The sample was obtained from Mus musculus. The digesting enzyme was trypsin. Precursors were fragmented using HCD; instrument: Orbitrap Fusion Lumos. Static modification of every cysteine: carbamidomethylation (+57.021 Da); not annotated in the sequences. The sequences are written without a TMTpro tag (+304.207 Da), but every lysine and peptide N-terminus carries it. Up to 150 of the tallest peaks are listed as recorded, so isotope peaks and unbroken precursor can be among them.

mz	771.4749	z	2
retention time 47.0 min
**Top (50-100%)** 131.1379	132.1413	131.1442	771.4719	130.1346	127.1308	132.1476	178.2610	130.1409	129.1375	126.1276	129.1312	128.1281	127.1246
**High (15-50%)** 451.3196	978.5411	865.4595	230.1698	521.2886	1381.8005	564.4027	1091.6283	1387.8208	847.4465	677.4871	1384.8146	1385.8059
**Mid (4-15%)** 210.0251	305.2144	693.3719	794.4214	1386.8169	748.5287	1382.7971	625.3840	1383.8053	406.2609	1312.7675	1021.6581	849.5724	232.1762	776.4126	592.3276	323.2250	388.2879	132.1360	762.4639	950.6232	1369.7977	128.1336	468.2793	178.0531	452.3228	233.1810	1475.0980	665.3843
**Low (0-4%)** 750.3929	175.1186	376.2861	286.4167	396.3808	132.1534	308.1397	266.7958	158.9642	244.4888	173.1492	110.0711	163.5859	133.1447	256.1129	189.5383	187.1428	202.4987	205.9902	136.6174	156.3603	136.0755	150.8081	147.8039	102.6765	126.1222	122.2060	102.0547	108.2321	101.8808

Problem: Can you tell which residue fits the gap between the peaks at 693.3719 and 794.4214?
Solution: A difference of 101.0495 is observed; it matches threonine (T), residue mass 101.0477.

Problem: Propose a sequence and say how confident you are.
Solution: TDATTAIIK (99%)

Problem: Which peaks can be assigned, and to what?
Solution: 126.1222: reporter ion | 126.1276: reporter ion | 127.1246: reporter ion | 127.1308: reporter ion | 128.1281: reporter ion | 128.1336: reporter ion | 129.1312: reporter ion | 129.1375: reporter ion | 130.1346: reporter ion | 130.1409: reporter ion | 131.1379: reporter ion | 131.1442: reporter ion | 132.1360: reporter ion | 132.1413: reporter ion | 132.1476: reporter ion | 132.1534: reporter ion | 133.1447: reporter ion | 305.2144: tag ion | 406.2609: b1 | 451.3196: y1 | 452.3228: y1 13C | 521.2886: b2 | 564.4027: y2 | 592.3276: b3 | 677.4871: y3 | 693.3719: b4 | 748.5287: y4 | 762.4639: parent-H2O^2 | 771.4719: parent^2 | 776.4126: b5-H2O | 794.4214: b5 | 847.4465: b6-H2O | 849.5724: y5 | 865.4595: b6 | 950.6232: y6 | 978.5411: b7 | 1021.6581: y7 | 1091.6283: b8

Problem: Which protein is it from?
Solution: E3 ubiquitin-protein ligase HUWE1 (Huwe1, Q7TMY8), residues 675 to 683.